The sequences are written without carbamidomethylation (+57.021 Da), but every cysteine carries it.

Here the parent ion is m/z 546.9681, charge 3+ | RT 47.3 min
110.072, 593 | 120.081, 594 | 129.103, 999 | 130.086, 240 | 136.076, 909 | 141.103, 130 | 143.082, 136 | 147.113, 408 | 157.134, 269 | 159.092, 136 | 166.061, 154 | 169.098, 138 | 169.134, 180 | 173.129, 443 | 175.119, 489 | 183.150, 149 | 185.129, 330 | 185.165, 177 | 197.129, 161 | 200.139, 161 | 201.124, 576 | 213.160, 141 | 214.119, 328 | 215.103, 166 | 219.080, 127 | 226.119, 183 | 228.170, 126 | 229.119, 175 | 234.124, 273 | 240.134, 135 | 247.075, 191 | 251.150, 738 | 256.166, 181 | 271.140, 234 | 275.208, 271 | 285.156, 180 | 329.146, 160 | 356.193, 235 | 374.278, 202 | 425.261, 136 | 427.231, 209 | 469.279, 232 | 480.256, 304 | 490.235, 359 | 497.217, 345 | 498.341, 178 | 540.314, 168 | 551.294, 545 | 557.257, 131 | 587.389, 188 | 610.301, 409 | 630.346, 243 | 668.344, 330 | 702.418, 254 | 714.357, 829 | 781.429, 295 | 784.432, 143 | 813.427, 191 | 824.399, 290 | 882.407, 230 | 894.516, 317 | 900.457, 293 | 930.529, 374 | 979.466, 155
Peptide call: LHN[Deamidated]MIVDLDNVVKK
Assignment confidence: 0.95
Modifications: deamidation on N3
Elemental formula: C72H123N19O22S
Intensity explained: 29%
Backbone bonds with an ion: 10 of 13
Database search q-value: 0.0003
Organism: Homo sapiens
Stretches of unproven order: L1-H2, N3-M4, N10-V11
Identified fragments:
110.072, 593 "imm. H" | 120.081, 594 "unknown" | 129.103, 999 "y1-H2O" | 130.086, 240 "y1-NH3" | 136.076, 909 "unknown" | 141.103, 130 "unknown" | 143.082, 136 "unknown" | 147.113, 408 "y1" | 157.134, 269 "unknown" | 159.092, 136 "unknown" | 166.061, 154 "unknown" | 169.098, 138 "unknown" | 169.134, 180 "unknown" | 173.129, 443 "unknown" | 175.119, 489 "unknown" | 183.150, 149 "unknown" | 185.129, 330 "unknown" | 185.165, 177 "unknown" | 197.129, 161 "unknown" | 200.139, 161 "unknown" | 201.124, 576 "unknown" | 213.160, 141 "unknown" | 214.119, 328 "unknown" | 215.103, 166 "unknown" | 219.080, 127 "unknown" | 226.119, 183 "unknown" | 228.170, 126 "unknown" | 229.119, 175 "unknown" | 234.124, 273 "unknown" | 240.134, 135 "unknown" | 247.075, 191 "unknown" | 251.150, 738 "b2" | 256.166, 181 "unknown" | 271.140, 234 "unknown" | 275.208, 271 "y2" | 285.156, 180 "unknown" | 329.146, 160 "int DNV" | 356.193, 235 "unknown" | 374.278, 202 "y3" | 425.261, 136 "unknown" | 427.231, 209 "unknown" | 469.279, 232 "unknown" | 480.256, 304 "unknown" | 490.235, 359 "unknown" | 497.217, 345 "b4" | 498.341, 178 "unknown" | 540.314, 168 "unknown" | 551.294, 545 "unknown" | 557.257, 131 "unknown" | 587.389, 188 "y5" | 610.301, 409 "b5" | 630.346, 243 "unknown" | 668.344, 330 "unknown" | 702.418, 254 "y6" | 714.357, 829 "unknown" | 781.429, 295 "unknown" | 784.432, 143 "unknown" | 813.427, 191 "unknown" | 824.399, 290 "b7" | 882.407, 230 "unknown" | 894.516, 317 "unknown" | 900.457, 293 "unknown" | 930.529, 374 "y8" | 979.466, 155 "unknown"

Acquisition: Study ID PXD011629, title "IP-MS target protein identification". enzyme=trypsin. Frag. method: HCD.